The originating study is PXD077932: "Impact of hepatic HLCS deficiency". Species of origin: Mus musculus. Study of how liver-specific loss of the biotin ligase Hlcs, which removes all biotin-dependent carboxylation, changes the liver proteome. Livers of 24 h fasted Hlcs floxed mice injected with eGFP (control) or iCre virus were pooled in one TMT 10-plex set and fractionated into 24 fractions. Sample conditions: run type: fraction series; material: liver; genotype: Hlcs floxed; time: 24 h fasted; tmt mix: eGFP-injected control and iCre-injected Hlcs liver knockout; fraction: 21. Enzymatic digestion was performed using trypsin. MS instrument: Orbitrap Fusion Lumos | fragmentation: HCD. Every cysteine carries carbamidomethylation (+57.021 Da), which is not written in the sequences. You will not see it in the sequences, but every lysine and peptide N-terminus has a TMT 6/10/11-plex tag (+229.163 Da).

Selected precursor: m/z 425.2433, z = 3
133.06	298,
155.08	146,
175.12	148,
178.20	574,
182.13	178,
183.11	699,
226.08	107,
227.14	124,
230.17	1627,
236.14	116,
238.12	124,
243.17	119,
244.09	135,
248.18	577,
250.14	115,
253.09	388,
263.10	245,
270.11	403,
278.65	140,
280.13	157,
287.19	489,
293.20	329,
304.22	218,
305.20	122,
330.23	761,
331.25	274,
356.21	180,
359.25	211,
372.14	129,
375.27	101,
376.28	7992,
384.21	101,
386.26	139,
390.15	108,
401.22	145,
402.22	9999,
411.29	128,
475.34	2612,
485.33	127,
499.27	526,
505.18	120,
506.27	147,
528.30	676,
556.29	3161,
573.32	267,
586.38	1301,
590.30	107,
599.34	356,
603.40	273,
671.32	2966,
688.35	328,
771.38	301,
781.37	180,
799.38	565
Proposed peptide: GDPGDQVK, 99%
Mods: only the fixed ones
Mass error: +0.1 ppm
Share of listed intensity explained: 80%
Bond coverage: 7 of 7
Measured neutral mass: 1272.708 Da
Order taken from the database: none
Peak identities:
- y(1), 376.28
- y(2), 475.34
- y(3), 603.40
- b(1), 287.19
- b(2), 402.22
- b(3), 499.27
- b(4), 556.29
- b(5), 671.32
- b(6), 799.38
- y(1)-NH3, 359.25
- y(3)-NH3, 586.38
- b(2)-H2O, 384.21
- b(6)-H2O, 781.37
- a(4), 528.30
- a(6), 771.38
- internal PG, 155.08
- internal DQ, 244.09
- internal DPG, 270.11
- cleaved tag, 230.17